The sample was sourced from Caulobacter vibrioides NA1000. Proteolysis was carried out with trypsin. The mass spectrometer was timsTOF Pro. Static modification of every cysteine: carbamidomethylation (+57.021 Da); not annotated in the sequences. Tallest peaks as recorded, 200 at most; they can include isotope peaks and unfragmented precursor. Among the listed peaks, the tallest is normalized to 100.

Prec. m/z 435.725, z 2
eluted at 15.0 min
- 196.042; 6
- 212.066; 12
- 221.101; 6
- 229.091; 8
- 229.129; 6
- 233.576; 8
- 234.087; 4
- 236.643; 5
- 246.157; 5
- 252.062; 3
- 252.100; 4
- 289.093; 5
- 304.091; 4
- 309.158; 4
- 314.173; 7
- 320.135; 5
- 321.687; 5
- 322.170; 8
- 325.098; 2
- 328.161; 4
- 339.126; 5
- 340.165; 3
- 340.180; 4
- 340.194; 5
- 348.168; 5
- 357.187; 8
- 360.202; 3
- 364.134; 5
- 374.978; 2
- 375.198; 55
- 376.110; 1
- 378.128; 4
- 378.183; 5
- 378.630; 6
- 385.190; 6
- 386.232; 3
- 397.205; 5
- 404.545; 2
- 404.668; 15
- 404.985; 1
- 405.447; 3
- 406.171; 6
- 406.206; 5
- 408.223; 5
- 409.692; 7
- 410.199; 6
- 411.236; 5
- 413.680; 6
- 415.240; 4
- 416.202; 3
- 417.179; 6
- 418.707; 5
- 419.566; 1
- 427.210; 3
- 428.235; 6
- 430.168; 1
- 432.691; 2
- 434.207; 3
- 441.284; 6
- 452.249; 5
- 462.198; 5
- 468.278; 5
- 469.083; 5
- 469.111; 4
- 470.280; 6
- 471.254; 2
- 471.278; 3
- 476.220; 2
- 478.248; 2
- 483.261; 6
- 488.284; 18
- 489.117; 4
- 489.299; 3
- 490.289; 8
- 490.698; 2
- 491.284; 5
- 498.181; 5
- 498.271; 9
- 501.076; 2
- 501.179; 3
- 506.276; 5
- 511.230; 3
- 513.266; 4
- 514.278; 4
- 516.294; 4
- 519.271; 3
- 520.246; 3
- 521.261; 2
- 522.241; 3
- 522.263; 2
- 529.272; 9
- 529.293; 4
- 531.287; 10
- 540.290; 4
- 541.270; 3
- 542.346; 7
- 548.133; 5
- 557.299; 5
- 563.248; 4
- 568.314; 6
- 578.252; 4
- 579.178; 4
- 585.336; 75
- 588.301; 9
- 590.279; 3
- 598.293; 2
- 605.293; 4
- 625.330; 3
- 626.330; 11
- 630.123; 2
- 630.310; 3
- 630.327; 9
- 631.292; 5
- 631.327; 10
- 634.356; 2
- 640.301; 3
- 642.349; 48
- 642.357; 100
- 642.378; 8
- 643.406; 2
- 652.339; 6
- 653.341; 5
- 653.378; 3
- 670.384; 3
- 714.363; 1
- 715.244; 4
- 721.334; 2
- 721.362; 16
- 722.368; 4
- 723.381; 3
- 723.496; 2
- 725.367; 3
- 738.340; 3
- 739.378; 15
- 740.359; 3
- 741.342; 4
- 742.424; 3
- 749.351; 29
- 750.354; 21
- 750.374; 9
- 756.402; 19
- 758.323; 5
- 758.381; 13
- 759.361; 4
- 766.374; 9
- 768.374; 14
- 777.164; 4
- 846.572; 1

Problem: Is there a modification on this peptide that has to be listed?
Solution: No reportable modification.

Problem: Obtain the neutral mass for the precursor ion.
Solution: Result 869.435 Da; calc: (m/z − 1.00728) × 2.

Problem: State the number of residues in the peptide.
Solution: 8 amino acid residues.

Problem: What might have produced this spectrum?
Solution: NNGPIEAR (prob. 99%)

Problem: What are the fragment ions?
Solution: [(642.357, "y6"), (585.336, "y5"), (375.198, "y3"), (756.402, "y7"), (488.284, "y4"), (739.378, "y7-NH3"), (212.066, "b2-NH3"), (357.187, "y3-H2O"), (229.091, "b2"), (314.173, "internal IEA"), (229.129, "y2-NH3"), (568.314, "y5-NH3"), (321.687, "y6²⁺"), (246.157, "y2"), (625.330, "y6-NH3"), (427.210, "precursor-NH3²⁺"), (478.248, "b5-H2O"), (471.254, "y4-NH3")]

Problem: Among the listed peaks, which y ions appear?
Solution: y2, y3, y4, y5, y6 and y7.

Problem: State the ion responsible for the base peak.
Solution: Assignment for m/z 642.357: y6, i.e. the last 6 residues (GPIEAR), charge 1+.

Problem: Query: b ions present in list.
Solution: b2.